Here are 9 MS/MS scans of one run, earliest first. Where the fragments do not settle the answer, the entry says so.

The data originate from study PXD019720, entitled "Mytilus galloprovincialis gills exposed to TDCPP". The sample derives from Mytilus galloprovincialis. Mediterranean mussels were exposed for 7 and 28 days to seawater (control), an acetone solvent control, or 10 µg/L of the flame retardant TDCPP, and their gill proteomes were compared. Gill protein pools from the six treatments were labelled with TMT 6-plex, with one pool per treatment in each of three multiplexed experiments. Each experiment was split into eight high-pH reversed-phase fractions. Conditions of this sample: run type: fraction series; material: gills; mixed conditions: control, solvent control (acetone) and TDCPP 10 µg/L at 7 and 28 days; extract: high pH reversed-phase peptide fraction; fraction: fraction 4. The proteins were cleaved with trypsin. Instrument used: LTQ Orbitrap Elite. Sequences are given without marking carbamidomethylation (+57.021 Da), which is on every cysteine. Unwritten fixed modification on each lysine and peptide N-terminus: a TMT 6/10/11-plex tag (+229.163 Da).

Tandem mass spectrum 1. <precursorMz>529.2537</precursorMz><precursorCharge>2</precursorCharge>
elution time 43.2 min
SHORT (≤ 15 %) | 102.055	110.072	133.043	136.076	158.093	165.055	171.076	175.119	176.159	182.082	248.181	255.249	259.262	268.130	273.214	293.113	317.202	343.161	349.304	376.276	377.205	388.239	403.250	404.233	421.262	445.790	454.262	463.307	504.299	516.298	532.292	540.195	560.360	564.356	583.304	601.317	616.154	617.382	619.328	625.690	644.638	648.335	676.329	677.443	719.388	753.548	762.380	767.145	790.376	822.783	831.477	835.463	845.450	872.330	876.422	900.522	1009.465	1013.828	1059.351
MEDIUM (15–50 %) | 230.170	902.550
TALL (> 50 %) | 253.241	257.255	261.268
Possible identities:
- SSQSQEY - high, 85%
Elemental formula: C41[13C]4H69N10[15N]O18 | Precursor error: +0.2 ppm | Protein: Histone H2A (MGAL_10B025022, A0A8B6GK42) | Taxon: Mytilus galloprovincialis
Fragment assignments:
y1 +Y: 182.082
b1 +S: 317.202
b2 +S: 404.233
b3 +Q: 532.292
b4 +S: 619.328
b6 +QE: 876.422
y2-H2O: 293.113
b4-H2O: 601.317
a3: 504.299
imm(E): 102.055
imm(Y): 136.076
tag ion: 230.170

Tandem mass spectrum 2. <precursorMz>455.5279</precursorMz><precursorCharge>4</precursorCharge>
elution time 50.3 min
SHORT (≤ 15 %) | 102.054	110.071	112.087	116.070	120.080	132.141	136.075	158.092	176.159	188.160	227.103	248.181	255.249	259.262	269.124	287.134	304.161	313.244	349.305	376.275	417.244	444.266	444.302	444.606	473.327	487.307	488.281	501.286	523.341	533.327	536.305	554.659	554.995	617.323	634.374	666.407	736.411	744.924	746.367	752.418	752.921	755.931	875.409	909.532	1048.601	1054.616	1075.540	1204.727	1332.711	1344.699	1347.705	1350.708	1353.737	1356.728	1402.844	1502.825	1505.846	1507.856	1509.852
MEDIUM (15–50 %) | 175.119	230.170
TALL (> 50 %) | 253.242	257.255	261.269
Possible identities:
- KKEEEALER - high, 90%
Elemental formula: C71[13C]12H142N17[15N]3O24 | Precursor error: +0.3 ppm | Protein: Splicing factor 3A subunit 1 (MGAL_10B032753, A0A8B6DE93) | Taxon: Mytilus galloprovincialis
Fragment assignments:
y1 +R: 175.119
y2 +E: 304.161
y3 +L: 417.244
y4 +A: 488.281
y5 +E: 617.323
y6 +E: 746.367
y7 +E: 875.409
b5^2: 666.407
b5^3: 444.606
b6 +A: 1402.844
y1-NH3: 158.092
y2-NH3: 287.134
imm(E): 102.054
imm(R-NH3): 112.087
tag ion: 230.170

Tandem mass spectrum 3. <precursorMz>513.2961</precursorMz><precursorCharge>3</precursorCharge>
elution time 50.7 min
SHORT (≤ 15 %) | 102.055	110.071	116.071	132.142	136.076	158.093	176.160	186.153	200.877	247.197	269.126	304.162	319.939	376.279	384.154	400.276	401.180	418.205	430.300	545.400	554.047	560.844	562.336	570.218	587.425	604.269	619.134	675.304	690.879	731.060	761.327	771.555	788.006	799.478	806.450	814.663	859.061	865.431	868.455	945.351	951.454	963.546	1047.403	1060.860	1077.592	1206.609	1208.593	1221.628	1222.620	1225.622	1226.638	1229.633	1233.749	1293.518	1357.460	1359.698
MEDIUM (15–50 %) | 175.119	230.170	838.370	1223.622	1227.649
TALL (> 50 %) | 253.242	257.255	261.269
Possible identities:
- KIYAGENER - very high, 99%
Elemental formula: C62[13C]8H114N16[15N]2O20 | Precursor error: -0.1 ppm | Protein: SCO-spondin (MGAL_10B040589, A0A8B6DPQ0) | Taxon: Mytilus galloprovincialis
Fragment assignments:
y1 +R: 175.119
y2 +E: 304.162
y3 +N: 418.205
y5 +GE: 604.269
y6 +A: 675.304
y7 +Y: 838.370
y8 +I: 951.454
b1 +K: 587.425
b6^2: 560.844
y1-NH3: 158.093
y3-NH3: 401.180
imm(E): 102.055
imm(Y): 136.076
tag ion: 230.170

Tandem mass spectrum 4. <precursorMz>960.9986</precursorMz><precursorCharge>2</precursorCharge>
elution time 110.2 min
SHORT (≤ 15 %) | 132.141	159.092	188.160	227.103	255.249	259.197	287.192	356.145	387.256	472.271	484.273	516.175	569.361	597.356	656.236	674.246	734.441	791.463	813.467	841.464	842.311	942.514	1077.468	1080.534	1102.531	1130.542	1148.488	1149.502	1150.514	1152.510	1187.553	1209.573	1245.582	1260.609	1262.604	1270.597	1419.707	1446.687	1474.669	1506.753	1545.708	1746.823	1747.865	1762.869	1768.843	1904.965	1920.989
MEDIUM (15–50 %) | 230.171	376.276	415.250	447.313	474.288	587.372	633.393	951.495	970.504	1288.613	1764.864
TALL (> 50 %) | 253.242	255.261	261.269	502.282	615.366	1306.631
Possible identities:
- GQSLPEECGTWAK - very high, 99%
Elemental formula: C78[13C]8H135N19[15N]2O26S | Precursor error: +0.5 ppm
Fragment assignments:
y1 +K: 376.276
y2 +A: 447.313
y3 +W: 633.393
y4 +T: 734.441
y5 +G: 791.463
y6 +C: 951.495
y7 +E: 1080.534
y8 +E: 1209.573
y9 +P: 1306.631
y10 +L: 1419.707
y11 +S: 1506.753
b1 +G: 287.192
b2 +Q: 415.250
b3 +S: 502.282
b4 +L: 615.366
b6 +PE: 841.464
b7 +E: 970.504
b8 +C: 1130.542
b9 +G: 1187.553
b10 +T: 1288.613
b12 +WA: 1545.708
b3-H2O: 484.273
b4-H2O: 597.356
b10-H2O: 1270.597
a1: 259.197
a2: 387.256
a3: 474.288
a4: 587.372
a6: 813.467
a7: 942.514
a10: 1260.609
p: 1920.989
internal PE: 227.103
internal PEE: 356.145
internal PEEC: 516.175
internal PEECGT: 674.246
imm(W): 159.092
tag ion: 230.171

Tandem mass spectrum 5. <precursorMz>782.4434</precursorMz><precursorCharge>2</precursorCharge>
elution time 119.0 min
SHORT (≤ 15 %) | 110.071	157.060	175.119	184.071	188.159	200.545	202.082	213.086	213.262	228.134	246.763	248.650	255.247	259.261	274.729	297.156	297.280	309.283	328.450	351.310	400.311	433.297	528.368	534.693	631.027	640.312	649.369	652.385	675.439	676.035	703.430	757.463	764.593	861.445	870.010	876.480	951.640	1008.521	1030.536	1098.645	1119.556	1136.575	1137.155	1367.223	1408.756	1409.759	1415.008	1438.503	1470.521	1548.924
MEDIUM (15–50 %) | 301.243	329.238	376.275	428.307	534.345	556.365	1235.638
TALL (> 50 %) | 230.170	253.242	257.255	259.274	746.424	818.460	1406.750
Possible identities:
- VVQFDPDTGK - very high, 99%
Elemental formula: C65[13C]8H116N14[15N]2O21 | Precursor error: +0.8 ppm | Protein: Regucalcin (MGAL_10B087302, A0A8B6HEL4) | Taxon: Mytilus galloprovincialis
Fragment assignments:
y1 +K: 376.275
y2 +G: 433.297
y3 +T: 534.345
y4 +D: 649.369
y5 +P: 746.424
y6 +D: 861.445
y7 +F: 1008.521
y8 +Q: 1136.575
y9 +V: 1235.638
b1 +V: 329.238
b2 +V: 428.307
b3 +Q: 556.365
b4 +F: 703.430
b5 +D: 818.460
b7 +PD: 1030.536
y8-NH3: 1119.556
a1: 301.243
a2: 400.311
a3: 528.368
a4: 675.439
internal DP: 213.086
internal VQ: 228.134
tag ion: 230.170

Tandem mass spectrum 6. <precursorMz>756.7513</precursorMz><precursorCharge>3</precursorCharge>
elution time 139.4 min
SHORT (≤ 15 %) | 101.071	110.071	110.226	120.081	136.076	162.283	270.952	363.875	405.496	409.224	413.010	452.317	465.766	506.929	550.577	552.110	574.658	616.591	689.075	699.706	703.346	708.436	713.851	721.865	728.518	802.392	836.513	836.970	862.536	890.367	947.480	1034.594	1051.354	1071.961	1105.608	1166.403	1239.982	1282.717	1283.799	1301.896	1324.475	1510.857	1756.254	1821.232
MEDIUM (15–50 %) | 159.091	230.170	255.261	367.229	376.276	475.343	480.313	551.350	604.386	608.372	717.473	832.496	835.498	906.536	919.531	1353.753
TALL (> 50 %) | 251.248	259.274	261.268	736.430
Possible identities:
- HIAGQVAQEWSDLEVK - very high, 99%
Elemental formula: C96[13C]8H164N24[15N]2O30 | Precursor error: +0.2 ppm | Protein: 26S proteasome non-ATPase regulatory subunit 2 (MGAL_10B074769, A0A8B6HPY9) | Taxon: Mytilus galloprovincialis
Fragment assignments:
y1 +K: 376.276
y2 +V: 475.343
y3 +E: 604.386
y4 +L: 717.473
y5 +D: 832.496
y6 +S: 919.531
y7 +W: 1105.608
b1 +H: 367.229
b2 +I: 480.313
b3 +A: 551.350
b4 +G: 608.372
b5 +Q: 736.430
b6 +V: 835.498
b7 +A: 906.536
b8 +Q: 1034.594
a2: 452.317
a5: 708.436
imm(Q): 101.071
imm(H): 110.071
imm(W): 159.091
tag ion: 230.170

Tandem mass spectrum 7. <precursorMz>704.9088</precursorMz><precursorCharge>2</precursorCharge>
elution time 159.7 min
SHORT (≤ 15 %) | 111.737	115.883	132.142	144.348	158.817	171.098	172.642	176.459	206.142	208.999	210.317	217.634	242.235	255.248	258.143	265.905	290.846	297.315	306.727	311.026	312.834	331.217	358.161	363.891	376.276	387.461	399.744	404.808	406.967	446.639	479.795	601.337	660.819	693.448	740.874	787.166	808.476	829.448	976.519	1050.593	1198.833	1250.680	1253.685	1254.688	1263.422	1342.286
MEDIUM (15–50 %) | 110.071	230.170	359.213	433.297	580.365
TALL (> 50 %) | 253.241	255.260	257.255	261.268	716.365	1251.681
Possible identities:
- ELEDIFGK - very high, 99%
Elemental formula: C59[13C]8H107N11[15N]2O19 | Precursor error: +1.1 ppm | Protein: RRM domain-containing protein (MGAL_10B020971, A0A8B6BZT7) | Taxon: Mytilus galloprovincialis
Fragment assignments:
y1 +K: 376.276
y2 +G: 433.297
y3 +F: 580.365
y4 +I: 693.448
y5 +D: 808.476
y7 +LE: 1050.593
b1 +E: 359.213
b3 +LE: 601.337
b4 +D: 716.365
b5 +I: 829.448
b6 +F: 976.519
a1: 331.217
internal LED: 358.161
tag ion: 230.170

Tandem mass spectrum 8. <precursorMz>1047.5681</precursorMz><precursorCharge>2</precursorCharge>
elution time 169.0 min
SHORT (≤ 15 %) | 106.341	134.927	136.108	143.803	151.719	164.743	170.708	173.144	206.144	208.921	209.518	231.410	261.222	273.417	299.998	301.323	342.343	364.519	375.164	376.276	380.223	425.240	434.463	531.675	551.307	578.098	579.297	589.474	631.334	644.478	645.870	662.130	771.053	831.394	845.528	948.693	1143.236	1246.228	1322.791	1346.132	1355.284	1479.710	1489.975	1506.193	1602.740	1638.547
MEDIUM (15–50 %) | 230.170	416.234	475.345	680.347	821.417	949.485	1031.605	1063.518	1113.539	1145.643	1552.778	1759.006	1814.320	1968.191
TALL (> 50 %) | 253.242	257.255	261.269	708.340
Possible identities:
- ADYEIQNWGAEIVK - moderate, 65%
- ADYELQNWGAELVK - very low, 35%
I/L variants: identical fragment masses.
Fragment assignments, taking the likeliest candidate:
y1 +K: 376.276
y2 +V: 475.345
y6: 845.528
y7 +W: 1031.605
y8 +N: 1145.643
b2 +AD: 416.234
b3 +Y: 579.297
b4 +E: 708.340
b5 +I: 821.417
b6 +Q: 949.485
b7 +N: 1063.518
b12-NH3: 1602.740
a3: 551.307
a4: 680.347
tag ion: 230.170

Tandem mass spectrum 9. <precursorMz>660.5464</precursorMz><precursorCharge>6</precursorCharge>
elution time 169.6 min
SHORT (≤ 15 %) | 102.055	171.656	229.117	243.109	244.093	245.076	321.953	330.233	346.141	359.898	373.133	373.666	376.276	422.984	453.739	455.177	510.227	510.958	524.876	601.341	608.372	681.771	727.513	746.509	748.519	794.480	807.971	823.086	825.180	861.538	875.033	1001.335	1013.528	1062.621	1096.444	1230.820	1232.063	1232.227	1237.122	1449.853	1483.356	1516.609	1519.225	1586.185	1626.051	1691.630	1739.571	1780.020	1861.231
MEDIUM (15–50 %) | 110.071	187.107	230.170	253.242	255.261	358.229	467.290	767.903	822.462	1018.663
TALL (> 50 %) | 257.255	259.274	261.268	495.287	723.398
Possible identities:
- QHIDVVQDEVENQLHKEVEVIDGIKK - high, 90%
Elemental formula: C164[13C]16H297N41[15N]4O53 | Precursor error: +0.0 ppm | Protein: Tektin (MGAL_10B039022, A0A8B6CY60) | Taxon: Mytilus galloprovincialis
Fragment assignments:
y1 +K: 376.276
y5: 1018.663
y7 +VI: 1230.820
y10^2 +EVE: 794.480
b1 +Q: 358.229
b2 +H: 495.287
b3 +I: 608.372
b4 +D: 723.398
b5 +V: 822.462
a1: 330.233
a2: 467.290
internal QDE: 373.133
imm(E): 102.055
imm(H): 110.071
tag ion: 230.170